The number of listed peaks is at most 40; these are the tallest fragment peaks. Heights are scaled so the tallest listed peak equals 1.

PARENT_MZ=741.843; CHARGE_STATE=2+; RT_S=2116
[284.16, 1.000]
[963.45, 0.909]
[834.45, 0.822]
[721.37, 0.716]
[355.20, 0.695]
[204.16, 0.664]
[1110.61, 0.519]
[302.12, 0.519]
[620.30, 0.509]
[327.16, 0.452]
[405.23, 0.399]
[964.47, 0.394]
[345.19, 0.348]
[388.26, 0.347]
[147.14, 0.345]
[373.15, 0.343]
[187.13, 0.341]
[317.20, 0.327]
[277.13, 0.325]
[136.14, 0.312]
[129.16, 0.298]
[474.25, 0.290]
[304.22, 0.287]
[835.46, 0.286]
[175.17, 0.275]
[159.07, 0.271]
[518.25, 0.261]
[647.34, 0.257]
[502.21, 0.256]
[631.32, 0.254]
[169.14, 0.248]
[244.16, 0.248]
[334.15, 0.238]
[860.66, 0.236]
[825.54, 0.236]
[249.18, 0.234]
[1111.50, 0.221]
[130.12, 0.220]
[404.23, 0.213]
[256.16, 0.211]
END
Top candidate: EGDAFELTCEAIGK
Confidence: 99%
Formula: C63H99N15O24S
Calculated mass: 1481.6708 Da
Share of listed intensity explained: 69%
Bonds covered: 11 of 13
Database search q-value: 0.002
Protein: Cell adhesion molecule 1 (Cadm1, Q8R5M8)
Residues: 262-275
Residues the ladder does not order: E1-G2, C9-E10
Labelled peaks: [(284.16, "b3-H2O"), (963.45, "y9"), (834.45, "y8"), (721.37, "y7"), (355.20, "b4-H2O"), (204.16, "y2"), (1110.61, "y10"), (302.12, "b3"), (620.30, "y6"), (964.47, "y9 isotope"), (345.19, "a4"), (388.26, "y4"), (147.14, "y1"), (373.15, "b4"), (187.13, "b2"), (317.20, "y3"), (129.16, "y1-H2O"), (835.46, "y8 isotope"), (159.07, "a2"), (502.21, "b5-H2O"), (631.32, "b6-H2O"), (169.14, "b2-H2O"), (1111.50, "y10 isotope")]

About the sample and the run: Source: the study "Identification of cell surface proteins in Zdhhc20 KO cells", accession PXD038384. The biological source of the sample is Mus musculus. Cell surface proteins biotinylated with Sulfo-NHS-SS-biotin and enriched, then digested; about 1 µg loaded on Evotips and separated on an Evosep One (15 cm column, 44 min) coupled to an Orbitrap Fusion Lumos, positive mode, with ion trap CID MS2. Sample details: material: pancreatic cancer cells; genotype: wild type (parental); extract: cell surface biotinylation enrichment. Proteins were subjected to digestion with trypsin. Instrument = Orbitrap Fusion Lumos; fragmentation = HCD. Expect fragment mass errors of up to 0.5 m/z.